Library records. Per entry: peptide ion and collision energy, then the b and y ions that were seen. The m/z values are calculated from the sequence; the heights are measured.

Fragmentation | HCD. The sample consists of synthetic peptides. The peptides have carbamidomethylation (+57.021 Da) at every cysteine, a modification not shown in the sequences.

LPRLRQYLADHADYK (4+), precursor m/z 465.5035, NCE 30
147.1128; I=0.135 (y1)
211.1441; I=0.005 (b2)
310.1761; I=0.375 (y2)
317.1532; I=0.043 (y5²⁺)
318.7188; I=0.025 (b5²⁺)
367.2452; I=0.005 (b3)
371.2293; I=0.004 (b9³⁺)
374.6667; I=0.008 (y6²⁺)
382.7481; I=0.009 (b6²⁺)
409.5717; I=0.007 (b10³⁺)
425.2031; I=0.042 (y3)
455.2580; I=0.170 (b11³⁺)
464.2798; I=0.027 (b7²⁺)
466.7273; I=0.004 (y8²⁺)
478.9370; I=0.043 (b12³⁺)
496.2402; I=0.106 (y4)
498.2563; I=0.008 (y12³⁺)
517.2793; I=1.000 (b13³⁺)
520.8218; I=0.027 (b8²⁺)
550.2900; I=0.004 (y13³⁺)
556.3404; I=0.039 (b9²⁺)
571.6337; I=0.042 (b14³⁺)
582.6409; I=0.005 (y14³⁺)
613.8538; I=0.615 (b10²⁺)
633.2991; I=0.016 (y5)
682.3833; I=0.058 (b11²⁺)
717.9019; I=0.008 (b12²⁺)
748.3260; I=0.006 (y6)
775.4153; I=0.036 (b13²⁺)
819.3632; I=0.006 (y7)

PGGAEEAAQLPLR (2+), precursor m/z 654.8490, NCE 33
155.0815; I=0.328 (b2)
175.1190; I=0.184 (y1)
212.1030; I=0.635 (b3)
283.1401; I=0.542 (b4)
288.2030; I=0.024 (y2)
385.2558; I=0.646 (y3)
412.1827; I=0.362 (b5)
498.3398; I=0.299 (y4)
541.2253; I=0.190 (b6)
612.2624; I=0.139 (b7)
626.3984; I=0.316 (y5)
683.2995; I=0.086 (b8)
697.4355; I=0.678 (y6)
768.4727; I=0.986 (y7)
811.3581; I=0.100 (b9)
897.5153; I=0.869 (y8)
924.4421; I=0.064 (b10)
1026.5579; I=0.690 (y9)
1097.5950; I=0.198 (y10)
1154.6165; I=0.474 (y11)
1211.6378; I=1.000 (y12)

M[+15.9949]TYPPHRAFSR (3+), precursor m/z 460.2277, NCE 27
175.1190; I=0.056 (y1)
249.0903; I=0.097 (b2)
387.2119; I=0.026 (y6²⁺)
412.1537; I=0.030 (b3)
435.7383; I=0.191 (y7²⁺)
484.2647; I=1.000 (y8²⁺)
565.7963; I=0.429 (y9²⁺)
616.3202; I=0.182 (y10²⁺)

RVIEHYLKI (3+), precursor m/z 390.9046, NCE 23
132.1019; I=0.395 (y1)
256.1768; I=0.060 (b2)
260.1969; I=0.293 (y2)
268.6758; I=0.025 (y4²⁺)
318.1848; I=0.911 (b5²⁺)
337.2052; I=0.232 (y5²⁺)
369.2609; I=0.204 (b3)
373.2809; I=0.163 (y3)
399.7165; I=1.000 (b6²⁺)
401.7265; I=0.025 (y6²⁺)
456.2585; I=0.496 (b7²⁺)
498.3035; I=0.864 (b4)
520.3060; I=0.626 (b8²⁺)
536.3442; I=0.485 (y4)
635.3624; I=0.484 (b5)
673.4032; I=0.094 (y5)
798.4257; I=0.214 (b6)
802.4457; I=0.023 (y6)
911.5098; I=0.256 (b7)

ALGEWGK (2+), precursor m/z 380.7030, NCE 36
147.1128; I=0.405 (y1)
185.1284; I=0.143 (b2)
204.1343; I=1.000 (y2)
242.1499; I=0.026 (b3)
345.1845; I=0.071 (y6²⁺)
390.2136; I=0.731 (y3)
519.2562; I=0.052 (y4)
576.2776; I=0.386 (y5)
689.3617; I=0.035 (y6)

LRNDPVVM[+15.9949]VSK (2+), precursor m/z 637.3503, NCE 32
147.1128; I=0.237 (y1)
234.1448; I=0.658 (y2)
270.1924; I=0.060 (b2)
298.6612; I=0.034 (b5²⁺)
333.2133; I=0.210 (y3)
348.1954; I=0.049 (b6²⁺)
384.2354; I=0.033 (b3)
397.7296; I=0.184 (b7²⁺)
471.2473; I=0.332 (b8²⁺)
480.2487; I=0.165 (y4)
499.2623; I=1.000 (b4)
564.2975; I=0.060 (b10²⁺)
579.3171; I=0.132 (y5)
580.8082; I=0.023 (y10²⁺)
695.3835; I=0.437 (b6)
775.4382; I=0.279 (y7)
794.4519; I=0.536 (b7)
941.4873; I=0.301 (b8)
1004.5081; I=0.030 (y9)
1040.5558; I=0.141 (b9)
1127.5878; I=0.075 (b10)

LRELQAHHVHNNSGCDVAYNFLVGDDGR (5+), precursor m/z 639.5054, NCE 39
175.1190; I=0.495 (y1)
232.1404; I=0.722 (y2)
347.1674; I=0.427 (y3)
399.2350; I=0.028 (b3)
445.9058; I=0.042 (b11³⁺)
462.1943; I=0.073 (y4)
483.9201; I=0.046 (b12³⁺)
493.2700; I=0.119 (b8²⁺)
512.9308; I=0.083 (b13³⁺)
519.2158; I=0.740 (y5)
531.9379; I=0.088 (b14³⁺)
542.8041; I=0.097 (b9²⁺)
585.2815; I=0.050 (b15³⁺)
611.3336; I=0.129 (b10²⁺)
618.2842; I=0.863 (y6)
623.6238; I=1.000 (b16³⁺)
656.6466; I=0.049 (b17³⁺)
668.3551; I=0.117 (b11²⁺)
680.3257; I=0.049 (b18³⁺)
711.4148; I=0.111 (b6)
725.3765; I=0.149 (b12²⁺)
731.3682; I=0.572 (y7)
768.8926; I=0.052 (b13²⁺)
797.4033; I=0.104 (b14²⁺)
848.4737; I=0.210 (b7)
878.4366; I=0.087 (y8)
934.9321; I=0.475 (b16²⁺)
984.4663; I=0.055 (b17²⁺)
985.5327; I=0.141 (b8)
1019.9849; I=0.095 (b18²⁺)
1084.6011; I=0.102 (b9)

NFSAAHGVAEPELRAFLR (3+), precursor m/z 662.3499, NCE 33
175.1190; I=0.228 (y1)
262.1186; I=0.133 (b2)
349.1506; I=0.137 (b3)
388.2505; I=0.297 (y6²⁺)
420.1878; I=0.022 (b4)
491.2249; I=0.017 (b5)
501.2982; I=0.459 (y8²⁺)
506.3085; I=0.044 (y4)
565.8195; I=0.035 (y9²⁺)
601.3380; I=0.173 (y10²⁺)
628.2838; I=0.045 (b6)
650.8723; I=0.125 (y11²⁺)
679.3830; I=1.000 (y12²⁺)
685.3052; I=0.022 (b7)
740.3706; I=0.015 (b14²⁺)
747.9124; I=0.705 (y13²⁺)
783.4310; I=0.416 (y14²⁺)
818.9495; I=0.313 (y15²⁺)
849.4233; I=0.018 (b16²⁺)
855.4108; I=0.039 (b9)
862.4656; I=0.482 (y16²⁺)
935.9998; I=0.035 (y17²⁺)
1001.5891; I=0.061 (y8)
1201.6688; I=0.019 (y10)

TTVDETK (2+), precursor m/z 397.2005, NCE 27
147.1128; I=0.374 (y1)
203.1026; I=0.264 (b2)
248.1605; I=0.326 (y2)
296.1529; I=0.016 (y5²⁺)
346.6767; I=0.016 (y6²⁺)
377.2031; I=0.097 (y3)
417.1980; I=0.017 (b4)
492.2300; I=0.423 (y4)
591.2985; I=1.000 (y5)
692.3461; I=0.328 (y6)

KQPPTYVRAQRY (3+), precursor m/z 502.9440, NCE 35
182.0812; I=0.031 (y1)
257.1608; I=0.058 (b2)
338.1823; I=0.003 (y2)
347.1932; I=0.002 (y5²⁺)
354.2136; I=0.003 (b3)
396.7274; I=0.004 (y6²⁺)
466.2408; I=0.004 (y3)
478.2591; I=0.011 (y7²⁺)
521.2957; I=0.003 (b9²⁺)
528.7829; I=0.015 (y8²⁺)
537.2780; I=0.008 (y4)
577.3093; I=0.141 (y9²⁺)
625.8356; I=1.000 (y10²⁺)
663.3755; I=0.002 (b11²⁺)
689.8649; I=0.068 (y11²⁺)
715.3774; I=0.001 (b6)
792.4475; I=0.001 (y6)
1056.5585; I=0.001 (y8)
1153.6113; I=0.002 (y9)

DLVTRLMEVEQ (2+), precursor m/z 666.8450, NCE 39
147.0764; I=0.261 (y1)
229.1183; I=0.455 (b2)
276.1190; I=0.031 (y2)
328.1867; I=0.051 (b3)
375.1874; I=0.009 (y3)
429.2344; I=0.021 (b4)
479.7549; I=0.013 (b8²⁺)
585.3355; I=0.153 (b5)
698.4196; I=0.103 (b6)
829.4600; I=0.202 (b7)
958.5026; I=1.000 (b8)
1005.5034; I=0.078 (y8)
1057.5710; I=0.196 (b9)
1104.5718; I=0.046 (y9)
1186.6136; I=0.216 (b10)

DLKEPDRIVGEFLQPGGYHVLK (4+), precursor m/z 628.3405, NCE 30
147.1128; I=0.107 (y1)
229.1183; I=0.068 (b2)
260.1969; I=0.086 (y2)
357.2133; I=0.054 (b3)
359.2653; I=0.046 (y3)
435.7452; I=0.532 (y8²⁺)
486.2558; I=0.175 (b4)
496.3242; I=0.056 (y4)
533.7982; I=0.037 (b9²⁺)
562.3090; I=0.028 (b10²⁺)
583.3086; I=0.089 (b5)
626.8303; I=0.456 (b11²⁺)
629.8508; I=0.038 (y11²⁺)
643.3511; I=0.140 (y17³⁺)
659.3875; I=0.034 (y5)
700.3644; I=0.445 (b12²⁺)
716.4090; I=0.087 (y6)
718.7162; I=0.039 (y19³⁺)
756.9065; I=0.084 (b13²⁺)
773.4304; I=0.208 (y7)
820.9358; I=0.045 (b14²⁺)
869.4622; I=0.021 (b15²⁺)
870.4832; I=1.000 (y8)
1066.5891; I=0.025 (b9)
1252.6532; I=0.062 (b11)

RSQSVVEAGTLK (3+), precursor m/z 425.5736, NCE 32
147.1128; I=0.190 (y1)
186.6031; I=0.037 (b3²⁺)
230.1192; I=0.104 (b4²⁺)
244.1404; I=0.096 (b2)
260.1969; I=0.198 (y2)
359.2107; I=0.013 (y7²⁺)
361.2445; I=0.061 (y3)
372.1990; I=0.245 (b3)
418.2660; I=0.219 (y4)
429.2274; I=0.037 (b8²⁺)
459.2310; I=1.000 (b4)
489.3031; I=0.477 (y5)
516.2902; I=0.054 (y10²⁺)
558.2994; I=0.848 (b5)
618.3457; I=0.648 (y6)
657.3679; I=0.174 (b6)
717.4141; I=0.550 (y7)
786.4105; I=0.065 (b7)